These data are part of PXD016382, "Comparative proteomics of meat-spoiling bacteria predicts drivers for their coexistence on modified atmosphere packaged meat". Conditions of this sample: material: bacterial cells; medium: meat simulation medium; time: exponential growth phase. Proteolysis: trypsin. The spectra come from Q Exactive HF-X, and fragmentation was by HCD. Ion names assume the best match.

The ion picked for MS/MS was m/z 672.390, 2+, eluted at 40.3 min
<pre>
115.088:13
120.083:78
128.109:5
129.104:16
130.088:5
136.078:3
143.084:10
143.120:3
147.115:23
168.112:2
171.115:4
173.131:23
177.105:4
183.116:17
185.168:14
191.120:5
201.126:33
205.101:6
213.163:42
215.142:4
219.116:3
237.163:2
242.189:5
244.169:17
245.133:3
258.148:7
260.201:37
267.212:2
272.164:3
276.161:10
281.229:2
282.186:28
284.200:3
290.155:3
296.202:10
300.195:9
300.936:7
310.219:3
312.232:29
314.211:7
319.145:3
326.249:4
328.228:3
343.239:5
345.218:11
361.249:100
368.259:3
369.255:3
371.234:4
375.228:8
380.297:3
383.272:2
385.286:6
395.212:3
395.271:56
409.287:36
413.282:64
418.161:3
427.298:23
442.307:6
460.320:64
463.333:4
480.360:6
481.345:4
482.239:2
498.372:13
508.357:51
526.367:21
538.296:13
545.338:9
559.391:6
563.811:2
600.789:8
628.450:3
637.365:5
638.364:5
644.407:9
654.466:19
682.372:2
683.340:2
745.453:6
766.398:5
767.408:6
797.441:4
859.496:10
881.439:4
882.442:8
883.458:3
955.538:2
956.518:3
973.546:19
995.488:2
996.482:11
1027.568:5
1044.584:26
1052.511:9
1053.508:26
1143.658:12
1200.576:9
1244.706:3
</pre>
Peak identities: 201.126 -> b2; 282.186 -> b3-H2O; 1044.584 -> y10; 173.131 -> a2; 147.115 -> y1; 973.546 -> y9; 244.169 -> y2; 183.116 -> b2-H2O; 129.104 -> y1-H2O; 1143.658 -> y11; 345.218 -> y3; 859.496 -> y8; 545.338 -> y5; 300.195 -> b3; 644.407 -> y6; 745.453 -> y7; 343.239 -> a4; 130.088 -> y1-NH3; 371.234 -> b4; 272.164 -> int(TVA); 956.518 -> y9-NH3; 1244.706 -> y12; 955.538 -> y9-H2O; 563.811 -> y11-NH3(2+); 683.340 -> b7-NH3
Plausible peptides: {"VTVANNTVSLTPK": "99%"}
Chemical formula: C58H102N16O20
Calculated mass: 1342.7456 Da
Bond coverage: 11 of 12
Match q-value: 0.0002
Measured neutral mass: 1342.765 Da
Residues the ladder does not order: S9-L10
Probable co-eluting peptide: AAFGNDEVYVEK, 2+, precursor 671.33. Ions: 143.084 -> b2; 276.161 -> y2; 290.155 -> b3; 375.228 -> y3; 538.296 -> y4; 637.365 -> y5; 881.439 -> y7; 995.488 -> y8; 1052.511 -> y9